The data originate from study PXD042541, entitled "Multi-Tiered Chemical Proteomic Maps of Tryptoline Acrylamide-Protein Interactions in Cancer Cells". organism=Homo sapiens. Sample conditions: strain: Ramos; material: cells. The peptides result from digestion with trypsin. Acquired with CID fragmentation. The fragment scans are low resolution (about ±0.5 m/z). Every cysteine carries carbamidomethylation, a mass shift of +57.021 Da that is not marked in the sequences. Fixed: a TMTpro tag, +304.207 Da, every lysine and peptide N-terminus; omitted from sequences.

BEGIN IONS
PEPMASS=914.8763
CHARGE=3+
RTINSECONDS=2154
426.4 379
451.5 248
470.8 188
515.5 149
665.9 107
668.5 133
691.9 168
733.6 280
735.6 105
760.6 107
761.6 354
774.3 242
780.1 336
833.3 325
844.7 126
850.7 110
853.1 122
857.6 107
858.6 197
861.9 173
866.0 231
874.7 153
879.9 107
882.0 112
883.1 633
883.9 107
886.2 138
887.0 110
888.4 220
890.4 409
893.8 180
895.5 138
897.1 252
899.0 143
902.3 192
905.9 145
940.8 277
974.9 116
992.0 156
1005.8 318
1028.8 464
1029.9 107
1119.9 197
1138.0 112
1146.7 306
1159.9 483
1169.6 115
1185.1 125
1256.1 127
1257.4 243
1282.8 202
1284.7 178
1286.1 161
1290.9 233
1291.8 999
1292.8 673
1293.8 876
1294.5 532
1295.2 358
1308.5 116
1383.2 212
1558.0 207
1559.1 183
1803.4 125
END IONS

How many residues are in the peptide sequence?
It has 13 residues.

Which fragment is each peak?
451.5 y1 | 940.8 y3 | 470.8 y3^2 | 1119.9 y11^2 | 1169.6 y12^2 | 735.6 b4 | 665.9 b6^2 | 844.7 b9^2 | 902.3 b10^2 | 1146.7 b12^2 | 780.1 b8^2 or y12^3

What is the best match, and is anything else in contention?
TVTEYKIDEDGKK
How sure: near certain, 99%
Also possible: n/a